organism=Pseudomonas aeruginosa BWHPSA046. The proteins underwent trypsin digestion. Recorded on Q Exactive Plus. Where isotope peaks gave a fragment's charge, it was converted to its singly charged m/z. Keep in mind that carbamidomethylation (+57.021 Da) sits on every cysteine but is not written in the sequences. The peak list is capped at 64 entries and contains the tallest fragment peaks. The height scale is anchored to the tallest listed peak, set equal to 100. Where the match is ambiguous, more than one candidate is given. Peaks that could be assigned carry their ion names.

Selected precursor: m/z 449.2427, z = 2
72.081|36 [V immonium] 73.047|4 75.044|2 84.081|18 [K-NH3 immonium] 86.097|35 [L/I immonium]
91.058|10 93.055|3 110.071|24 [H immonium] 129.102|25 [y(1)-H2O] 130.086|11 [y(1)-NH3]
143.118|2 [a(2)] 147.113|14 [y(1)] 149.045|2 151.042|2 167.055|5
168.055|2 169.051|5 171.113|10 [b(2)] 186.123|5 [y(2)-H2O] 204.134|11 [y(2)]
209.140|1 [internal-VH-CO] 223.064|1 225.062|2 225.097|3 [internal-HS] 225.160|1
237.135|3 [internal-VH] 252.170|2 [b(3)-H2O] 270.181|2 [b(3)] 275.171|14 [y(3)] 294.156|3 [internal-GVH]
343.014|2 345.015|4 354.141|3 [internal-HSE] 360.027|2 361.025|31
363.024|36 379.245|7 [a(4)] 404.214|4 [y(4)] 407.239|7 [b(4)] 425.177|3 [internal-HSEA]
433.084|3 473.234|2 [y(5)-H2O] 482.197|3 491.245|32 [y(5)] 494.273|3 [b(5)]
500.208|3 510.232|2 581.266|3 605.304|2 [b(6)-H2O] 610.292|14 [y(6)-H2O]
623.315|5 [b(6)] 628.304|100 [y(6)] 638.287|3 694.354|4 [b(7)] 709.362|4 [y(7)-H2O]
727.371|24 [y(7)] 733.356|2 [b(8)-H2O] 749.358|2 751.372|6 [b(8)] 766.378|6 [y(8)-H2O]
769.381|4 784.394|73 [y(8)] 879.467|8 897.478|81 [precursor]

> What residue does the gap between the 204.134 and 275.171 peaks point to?
The separation is 71.037, consistent with alanine (A) at residue mass 71.037.

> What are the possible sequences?
- LGVHSEAGK [0.99]

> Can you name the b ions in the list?
b2, b3, b4, b5, b6, b7 and b8.

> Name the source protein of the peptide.
Arginine deiminase (arcA, P13981), residues 8 to 16.

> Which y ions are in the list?
y1, y2, y3, y4, y5, y6, y7 and y8.